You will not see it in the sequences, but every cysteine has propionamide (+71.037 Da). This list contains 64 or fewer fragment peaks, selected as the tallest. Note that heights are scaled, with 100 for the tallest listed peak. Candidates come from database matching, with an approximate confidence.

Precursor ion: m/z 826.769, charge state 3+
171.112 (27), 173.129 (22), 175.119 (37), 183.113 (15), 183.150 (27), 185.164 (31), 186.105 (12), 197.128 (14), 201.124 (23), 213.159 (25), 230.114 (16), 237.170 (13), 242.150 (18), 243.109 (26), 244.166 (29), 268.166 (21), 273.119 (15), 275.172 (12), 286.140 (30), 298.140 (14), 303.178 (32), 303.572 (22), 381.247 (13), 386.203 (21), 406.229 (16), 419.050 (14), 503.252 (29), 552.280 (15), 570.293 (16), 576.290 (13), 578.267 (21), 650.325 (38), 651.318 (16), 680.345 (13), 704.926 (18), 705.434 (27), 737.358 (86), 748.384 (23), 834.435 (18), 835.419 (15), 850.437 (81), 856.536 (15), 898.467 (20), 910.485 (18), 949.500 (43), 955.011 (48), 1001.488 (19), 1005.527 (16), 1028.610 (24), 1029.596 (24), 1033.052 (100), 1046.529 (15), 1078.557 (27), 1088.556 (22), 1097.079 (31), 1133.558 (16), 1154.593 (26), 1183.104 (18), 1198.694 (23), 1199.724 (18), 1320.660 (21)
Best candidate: no reliable match
Precursor neutral mass: 2477.285 Da

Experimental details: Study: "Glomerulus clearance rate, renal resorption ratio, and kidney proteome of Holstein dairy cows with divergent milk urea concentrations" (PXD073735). Sample source (organism): Bos taurus. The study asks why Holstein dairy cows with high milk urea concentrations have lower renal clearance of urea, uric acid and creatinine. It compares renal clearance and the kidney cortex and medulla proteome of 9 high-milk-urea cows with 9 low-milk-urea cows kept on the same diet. Sample conditions: strain: German Holstein; material: kidney cortex and medulla; medium: total mixed ration, 15% crude protein. Cleaved with trypsin. Spectra were acquired on Q Exactive HF.